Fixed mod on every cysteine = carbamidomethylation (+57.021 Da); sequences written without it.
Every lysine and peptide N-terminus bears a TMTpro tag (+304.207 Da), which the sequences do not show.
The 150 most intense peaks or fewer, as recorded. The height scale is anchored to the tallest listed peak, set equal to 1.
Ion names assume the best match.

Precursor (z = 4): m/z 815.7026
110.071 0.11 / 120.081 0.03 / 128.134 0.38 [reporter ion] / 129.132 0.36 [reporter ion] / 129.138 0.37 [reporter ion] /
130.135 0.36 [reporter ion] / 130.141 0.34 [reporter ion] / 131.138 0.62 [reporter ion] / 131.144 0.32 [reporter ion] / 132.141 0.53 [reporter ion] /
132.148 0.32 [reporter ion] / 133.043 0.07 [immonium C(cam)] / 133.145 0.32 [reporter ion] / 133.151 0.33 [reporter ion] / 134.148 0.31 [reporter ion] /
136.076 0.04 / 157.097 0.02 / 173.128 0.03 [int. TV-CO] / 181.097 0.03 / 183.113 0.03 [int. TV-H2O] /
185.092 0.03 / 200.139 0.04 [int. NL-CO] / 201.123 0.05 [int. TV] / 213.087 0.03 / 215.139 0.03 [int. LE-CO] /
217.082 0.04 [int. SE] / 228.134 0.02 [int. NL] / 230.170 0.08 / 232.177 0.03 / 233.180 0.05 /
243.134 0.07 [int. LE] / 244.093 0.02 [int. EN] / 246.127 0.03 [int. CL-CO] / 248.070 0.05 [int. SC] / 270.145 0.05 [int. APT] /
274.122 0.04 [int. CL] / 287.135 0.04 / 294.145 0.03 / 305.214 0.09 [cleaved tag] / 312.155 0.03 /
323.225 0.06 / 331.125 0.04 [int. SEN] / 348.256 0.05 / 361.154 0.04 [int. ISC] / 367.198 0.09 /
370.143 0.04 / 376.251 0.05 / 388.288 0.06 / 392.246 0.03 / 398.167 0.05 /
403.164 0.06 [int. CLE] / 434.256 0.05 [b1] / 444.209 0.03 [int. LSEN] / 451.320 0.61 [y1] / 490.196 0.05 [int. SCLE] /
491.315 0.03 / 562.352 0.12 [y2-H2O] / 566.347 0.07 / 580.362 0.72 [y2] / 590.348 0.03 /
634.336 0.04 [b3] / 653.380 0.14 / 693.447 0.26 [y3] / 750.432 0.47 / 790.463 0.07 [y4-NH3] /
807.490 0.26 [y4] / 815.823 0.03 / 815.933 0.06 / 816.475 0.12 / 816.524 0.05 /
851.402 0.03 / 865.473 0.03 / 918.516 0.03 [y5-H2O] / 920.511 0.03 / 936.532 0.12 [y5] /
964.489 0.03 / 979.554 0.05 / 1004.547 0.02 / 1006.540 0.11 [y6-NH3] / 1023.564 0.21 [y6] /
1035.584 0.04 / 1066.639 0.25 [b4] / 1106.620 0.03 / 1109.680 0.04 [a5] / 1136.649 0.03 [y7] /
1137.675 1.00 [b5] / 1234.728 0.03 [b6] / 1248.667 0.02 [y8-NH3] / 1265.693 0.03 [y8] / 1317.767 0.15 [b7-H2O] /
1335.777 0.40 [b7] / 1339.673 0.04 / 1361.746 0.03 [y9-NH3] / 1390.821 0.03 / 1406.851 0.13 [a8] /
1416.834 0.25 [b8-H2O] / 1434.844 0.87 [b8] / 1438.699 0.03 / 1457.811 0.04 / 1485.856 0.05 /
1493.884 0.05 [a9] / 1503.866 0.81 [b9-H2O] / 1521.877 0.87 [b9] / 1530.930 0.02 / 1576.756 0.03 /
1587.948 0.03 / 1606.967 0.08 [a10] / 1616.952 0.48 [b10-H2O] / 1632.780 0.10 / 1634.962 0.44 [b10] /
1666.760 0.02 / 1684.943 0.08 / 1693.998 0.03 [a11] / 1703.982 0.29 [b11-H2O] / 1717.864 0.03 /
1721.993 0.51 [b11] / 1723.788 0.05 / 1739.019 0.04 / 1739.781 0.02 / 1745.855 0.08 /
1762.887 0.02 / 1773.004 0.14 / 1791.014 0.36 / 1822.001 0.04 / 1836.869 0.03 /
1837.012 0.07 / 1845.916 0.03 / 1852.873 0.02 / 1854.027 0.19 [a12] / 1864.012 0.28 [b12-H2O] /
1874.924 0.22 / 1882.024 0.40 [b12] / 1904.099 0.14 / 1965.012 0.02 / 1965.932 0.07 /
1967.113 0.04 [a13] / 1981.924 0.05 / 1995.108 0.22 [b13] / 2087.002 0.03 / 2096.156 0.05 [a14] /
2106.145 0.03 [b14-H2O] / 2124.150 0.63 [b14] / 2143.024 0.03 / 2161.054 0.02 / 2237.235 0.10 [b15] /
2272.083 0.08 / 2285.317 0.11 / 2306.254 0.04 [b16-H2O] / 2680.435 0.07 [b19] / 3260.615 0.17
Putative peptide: EAEKAPTVSISCLELSENLEK 0.99
Elemental formula: C123[13C]21H242N28[15N]6O47S | Intensity explained: 79% | Bonds covered: 19 of 20 | From protein: Proton-coupled zinc antiporter SLC30A1 (Slc30a1, Q62720) | Location: 457-477 | Organism: Rattus norvegicus

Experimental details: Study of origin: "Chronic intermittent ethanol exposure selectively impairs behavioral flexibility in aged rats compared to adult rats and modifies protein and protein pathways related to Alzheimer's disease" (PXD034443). The sample analysed here came from Rattus norvegicus. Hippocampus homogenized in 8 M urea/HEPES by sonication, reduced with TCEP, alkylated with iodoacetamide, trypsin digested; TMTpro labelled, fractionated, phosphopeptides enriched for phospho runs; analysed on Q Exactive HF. The peptides come from proteins digested with trypsin. The measurements were made on Q Exactive HF.